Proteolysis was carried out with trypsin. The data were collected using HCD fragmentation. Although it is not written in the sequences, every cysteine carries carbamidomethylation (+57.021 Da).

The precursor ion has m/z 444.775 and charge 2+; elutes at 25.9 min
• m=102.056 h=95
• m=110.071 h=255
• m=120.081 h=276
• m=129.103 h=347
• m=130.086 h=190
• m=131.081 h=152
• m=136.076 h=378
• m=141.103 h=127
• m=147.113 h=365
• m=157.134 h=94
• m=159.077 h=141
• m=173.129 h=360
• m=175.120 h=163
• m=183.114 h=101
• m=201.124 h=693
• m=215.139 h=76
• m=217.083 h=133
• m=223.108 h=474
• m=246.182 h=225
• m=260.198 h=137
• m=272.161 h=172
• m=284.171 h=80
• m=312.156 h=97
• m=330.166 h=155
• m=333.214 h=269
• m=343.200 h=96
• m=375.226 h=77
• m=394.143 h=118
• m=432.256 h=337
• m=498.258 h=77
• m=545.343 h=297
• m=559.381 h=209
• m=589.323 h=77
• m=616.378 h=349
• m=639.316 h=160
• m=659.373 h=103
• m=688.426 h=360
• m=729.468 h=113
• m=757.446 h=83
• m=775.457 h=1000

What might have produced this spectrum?
ISEILSVK, very high, 99%

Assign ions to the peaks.
102.056: immonium E
129.103: y1-H2O
130.086: y1-NH3
147.113: y1
173.129: a2
183.114: b2-H2O
201.124: b2
215.139: y4-NH3++
217.083: internal-SE
246.182: y2
312.156: b3-H2O
330.166: b3
333.214: y3
559.381: y5
688.426: y6
757.446: y7-H2O
775.457: y7

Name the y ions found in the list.
y1, y2, y3, y5, y6 and y7.

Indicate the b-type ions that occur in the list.
b2 and b3.

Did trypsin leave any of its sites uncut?
There are none.